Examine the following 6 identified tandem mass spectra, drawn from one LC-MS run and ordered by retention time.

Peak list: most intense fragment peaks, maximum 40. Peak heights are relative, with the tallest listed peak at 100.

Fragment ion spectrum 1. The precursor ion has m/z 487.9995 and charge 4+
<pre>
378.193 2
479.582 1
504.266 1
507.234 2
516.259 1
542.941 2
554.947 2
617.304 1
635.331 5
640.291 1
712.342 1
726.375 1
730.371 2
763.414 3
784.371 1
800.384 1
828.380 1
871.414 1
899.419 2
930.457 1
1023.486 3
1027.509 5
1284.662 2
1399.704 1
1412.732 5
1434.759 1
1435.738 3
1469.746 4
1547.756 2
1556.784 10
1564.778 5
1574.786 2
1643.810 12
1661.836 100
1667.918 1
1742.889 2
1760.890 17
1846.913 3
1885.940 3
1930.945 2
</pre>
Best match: TSVPEERQSTAKKEKGSS
Confidence: 90%
Fragment ions:
378.193,y4
507.234,y5
635.331,y6
640.291,int(PEERQ)
763.414,y7
1435.738,y13
1547.756,y14-NH3
1564.778,y14
1643.810,y15-H2O
1661.836,y15
1742.889,y16-H2O
1760.890,y16

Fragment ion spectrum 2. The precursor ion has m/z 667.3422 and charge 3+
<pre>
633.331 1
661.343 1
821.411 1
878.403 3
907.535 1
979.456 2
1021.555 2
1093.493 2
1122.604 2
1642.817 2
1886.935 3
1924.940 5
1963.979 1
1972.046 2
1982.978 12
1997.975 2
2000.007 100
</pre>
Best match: KRPKPGGWNTGGSRYPGQG
Confidence: 90%
Fragment ions:
661.343,prec-H2O+++
821.411,y8
878.403,y9
907.535,b8
979.456,y10
1021.555,b9
1093.493,y11
1122.604,b10
1642.817,b15
1924.940,b18
2000.007,prec

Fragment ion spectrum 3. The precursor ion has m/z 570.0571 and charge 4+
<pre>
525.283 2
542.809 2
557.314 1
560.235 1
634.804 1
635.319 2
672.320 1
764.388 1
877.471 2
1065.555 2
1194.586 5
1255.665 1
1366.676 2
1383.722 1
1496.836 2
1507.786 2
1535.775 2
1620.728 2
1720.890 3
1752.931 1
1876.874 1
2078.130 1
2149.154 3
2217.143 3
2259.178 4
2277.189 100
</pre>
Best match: RRPDQQLQGDGKIIDRRPE
Confidence: 90%
Fragment ions:
525.283,b4
557.314,y4
635.319,b5-H2O
672.320,y5
764.388,b6-NH3
877.471,b7-NH3
1065.555,b18++
1194.586,b10
1255.665,y11
1366.676,y12-NH3
1383.722,y12
1496.836,y13
1720.890,b15
1752.931,y15
2277.189,prec

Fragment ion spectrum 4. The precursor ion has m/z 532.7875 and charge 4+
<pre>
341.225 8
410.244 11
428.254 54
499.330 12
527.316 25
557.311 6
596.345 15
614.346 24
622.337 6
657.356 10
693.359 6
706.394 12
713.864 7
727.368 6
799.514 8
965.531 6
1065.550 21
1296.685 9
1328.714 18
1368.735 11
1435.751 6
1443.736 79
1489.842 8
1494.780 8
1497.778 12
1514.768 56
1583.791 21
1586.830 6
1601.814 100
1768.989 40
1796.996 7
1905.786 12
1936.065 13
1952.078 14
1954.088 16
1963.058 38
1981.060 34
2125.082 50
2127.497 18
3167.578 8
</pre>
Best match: RLASVSADAEVARRKSVPSE
Confidence: 90%
Fragment ions:
341.225,b3
410.244,b4-H2O
428.254,b4
499.330,a5
527.316,b5
596.345,b6-H2O
614.346,b6
713.864,y13-NH3++
1328.714,y12
1443.736,y13
1514.768,y14
1583.791,y15-H2O
1601.814,y15
1768.989,a17
1796.996,b17
1963.058,b19-H2O
1981.060,b19

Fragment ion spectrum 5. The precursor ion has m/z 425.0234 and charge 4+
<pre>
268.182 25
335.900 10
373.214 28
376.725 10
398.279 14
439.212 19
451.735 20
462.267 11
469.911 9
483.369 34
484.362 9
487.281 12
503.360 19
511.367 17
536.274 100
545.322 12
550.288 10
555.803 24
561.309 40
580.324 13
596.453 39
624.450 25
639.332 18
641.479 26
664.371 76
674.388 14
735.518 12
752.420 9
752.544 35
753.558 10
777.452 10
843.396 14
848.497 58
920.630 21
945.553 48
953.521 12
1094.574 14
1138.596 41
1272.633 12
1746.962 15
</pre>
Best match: RKLILKPAIKYTRP
Confidence: 99%
Fragment ions:
373.214,y3
398.279,b3
483.369,a4
511.367,b4
536.274,y4
596.453,a5
624.450,b5
664.371,y5
674.388,int(PAIKYT)
735.518,b6-NH3
752.544,b6
753.558,b6 isotope
777.452,y6
848.497,y7
920.630,b8
945.553,y8

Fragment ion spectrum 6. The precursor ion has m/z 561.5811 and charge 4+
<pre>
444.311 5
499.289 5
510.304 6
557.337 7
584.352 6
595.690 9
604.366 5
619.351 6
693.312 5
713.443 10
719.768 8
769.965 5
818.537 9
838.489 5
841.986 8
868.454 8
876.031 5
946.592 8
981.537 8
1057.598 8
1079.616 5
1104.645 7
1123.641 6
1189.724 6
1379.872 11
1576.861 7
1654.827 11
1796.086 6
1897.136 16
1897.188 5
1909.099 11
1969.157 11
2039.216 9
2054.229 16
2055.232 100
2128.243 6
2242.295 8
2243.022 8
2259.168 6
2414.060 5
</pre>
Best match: STSAITRQPNIKQKFVALLK
Confidence: 90%
Fragment ions:
444.311,y4
499.289,int(ITRQ)
818.537,y7
946.592,y8
1897.136,y16
2055.232,y18

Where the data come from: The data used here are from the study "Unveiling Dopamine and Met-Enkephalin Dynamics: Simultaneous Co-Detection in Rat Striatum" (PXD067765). The sample was prepared from Rattus norvegicus. Fast-scan cyclic voltammetry at carbon microelectrodes was used to co-detect dopamine and met-enkephalin release in rat striatal slices under electrical stimulation of varying parameters. Peptides released from slices were captured on C18 microbeads and analysed by mass spectrometry to validate the enkephalin signals. Released neuropeptides captured on C18 microbeads placed on striatal slices, eluted and analysed by nanoLC-nanoESI-TIMS-MS/MS on a Bruker timsTOF Pro 2. Experimental condition: material: striatal slice releasate; extract: C18 microbead capture. Digestion protocol: none (no protease). Mass spectrometer: timsTOF Pro 2.